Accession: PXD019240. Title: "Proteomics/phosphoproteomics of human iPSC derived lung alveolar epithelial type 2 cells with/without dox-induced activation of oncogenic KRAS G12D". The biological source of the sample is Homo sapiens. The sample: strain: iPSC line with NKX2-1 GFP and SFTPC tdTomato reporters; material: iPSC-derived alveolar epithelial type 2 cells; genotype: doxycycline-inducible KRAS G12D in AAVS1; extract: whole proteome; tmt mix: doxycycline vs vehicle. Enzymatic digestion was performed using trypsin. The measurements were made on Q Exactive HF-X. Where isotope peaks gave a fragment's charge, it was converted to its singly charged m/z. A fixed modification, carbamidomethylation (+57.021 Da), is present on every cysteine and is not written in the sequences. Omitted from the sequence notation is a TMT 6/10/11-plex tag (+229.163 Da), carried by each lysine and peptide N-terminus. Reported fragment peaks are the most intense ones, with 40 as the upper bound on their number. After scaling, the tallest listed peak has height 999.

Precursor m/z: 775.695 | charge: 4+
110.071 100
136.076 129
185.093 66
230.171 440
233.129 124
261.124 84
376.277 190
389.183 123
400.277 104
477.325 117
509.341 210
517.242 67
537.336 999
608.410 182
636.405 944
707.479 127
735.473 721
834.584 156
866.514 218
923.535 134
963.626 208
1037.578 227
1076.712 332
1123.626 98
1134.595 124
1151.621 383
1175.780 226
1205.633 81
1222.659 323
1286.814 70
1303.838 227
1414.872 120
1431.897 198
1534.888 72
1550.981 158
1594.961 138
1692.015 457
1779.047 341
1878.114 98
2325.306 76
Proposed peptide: LGHVVMGNNAVSPYQQVIEKTK
Est. probability: 99%
Molecular formula: C130[13C]12H234N33[15N]3O38S; Monoisotopic mass: 3098.7519 Da; Matched intensity: 97%; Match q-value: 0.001; Source protein: Eukaryotic translation initiation factor 3 subunit E (EIF3E, P60228); Organism: Homo sapiens; Measured neutral mass: 3098.751 Da; Order not shown by the fragments: L1-G2
Explained peaks: 537.336 b3 | 636.405 b4 | 735.473 b5 | 1692.015 y10 | 230.171 whole tag | 1151.621 b9 | 1779.047 y11 | 1076.712 y5 | 1222.659 b10 | 1303.838 y7 | 1037.578 b8 | 1175.780 y6 | 866.514 b6 | 509.341 a3 | 963.626 y4 | 1431.897 y8 | 376.277 y1 | 608.410 a4 | 834.584 y3 | 1594.961 y9 | 923.535 b7 | 136.076 imm. Y | 707.479 a5 | 233.129 PY-CO internal | 1134.595 b9-NH3 | 389.183 PYQ internal | 1414.872 y8-NH3 | 477.325 y2 | 400.277 b2 | 110.071 imm. H | 1878.114 y12 | 1123.626 a9 | 261.124 PY internal | 1205.633 b10-NH3 | 1286.814 y7-NH3 | 517.242 PYQQ internal | 185.093 SP internal